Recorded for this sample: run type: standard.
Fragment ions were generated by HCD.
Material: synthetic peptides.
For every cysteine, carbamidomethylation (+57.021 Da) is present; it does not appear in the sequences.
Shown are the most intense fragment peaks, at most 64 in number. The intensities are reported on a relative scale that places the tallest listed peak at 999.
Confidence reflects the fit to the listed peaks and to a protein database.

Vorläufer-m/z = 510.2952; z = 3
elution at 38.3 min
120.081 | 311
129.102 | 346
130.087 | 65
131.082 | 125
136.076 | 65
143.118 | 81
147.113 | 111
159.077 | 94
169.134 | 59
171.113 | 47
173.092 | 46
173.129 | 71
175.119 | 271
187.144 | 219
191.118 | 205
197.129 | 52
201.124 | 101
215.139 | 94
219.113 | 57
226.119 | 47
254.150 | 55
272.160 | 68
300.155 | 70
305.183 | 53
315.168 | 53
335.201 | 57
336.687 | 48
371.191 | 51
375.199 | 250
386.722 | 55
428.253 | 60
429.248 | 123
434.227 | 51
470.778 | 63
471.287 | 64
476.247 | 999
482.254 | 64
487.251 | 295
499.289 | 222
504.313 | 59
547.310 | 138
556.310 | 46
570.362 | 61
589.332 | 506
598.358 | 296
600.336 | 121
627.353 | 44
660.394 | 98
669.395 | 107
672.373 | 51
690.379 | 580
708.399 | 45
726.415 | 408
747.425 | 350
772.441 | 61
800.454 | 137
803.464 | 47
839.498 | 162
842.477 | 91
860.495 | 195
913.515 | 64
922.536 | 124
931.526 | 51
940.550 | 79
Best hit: KADLAVAGLTITAER (confident)
Calculated monoisotopic mass: 1527.8621 Da
Precursor mass error: +1.1 ppm
Backbone bonds with an ion: 11 of 14
Observed mass: 1527.864 Da
Residues whose order the peaks leave open: K1-D3, A13-E14
Marked peaks:
120.081 | 311 ?
129.102 | 346 ?
130.087 | 65 ?
131.082 | 125 ?
136.076 | 65 ?
143.118 | 81 int. AV-CO
147.113 | 111 ?
159.077 | 94 ?
169.134 | 59 ?
171.113 | 47 int. AV
173.092 | 46 int. TA
173.129 | 71 ?
175.119 | 271 y1
187.144 | 219 int. LT-CO
191.118 | 205 ?
197.129 | 52 int. LT-H2O
201.124 | 101 ?
215.139 | 94 int. LT
219.113 | 57 ?
226.119 | 47 ?
254.150 | 55 int. GLT-H2O
272.160 | 68 int. GLT
300.155 | 70 int. ADL
305.183 | 53 ?
315.168 | 53 b3
335.201 | 57 b7^2
336.687 | 48 y6-H2O^2
371.191 | 51 int. ADLA
375.199 | 250 y3
386.722 | 55 ?
428.253 | 60 b4
429.248 | 123 ?
434.227 | 51 ?
470.778 | 63 b10^2
471.287 | 64 ?
476.247 | 999 y4
482.254 | 64 ?
487.251 | 295 ?
499.289 | 222 b5
504.313 | 59 ?
547.310 | 138 ?
556.310 | 46 ?
570.362 | 61 a6
589.332 | 506 y5
598.358 | 296 b6
600.336 | 121 ?
627.353 | 44 ?
660.394 | 98 ?
669.395 | 107 b7
672.373 | 51 y6-H2O
690.379 | 580 y6
708.399 | 45 b8-H2O
726.415 | 408 b8
747.425 | 350 ?
772.441 | 61 ?
800.454 | 137 ?
803.464 | 47 y7
839.498 | 162 b9
842.477 | 91 y8-H2O
860.495 | 195 ?
913.515 | 64 y9-H2O
922.536 | 124 b10-H2O
931.526 | 51 y9
940.550 | 79 b10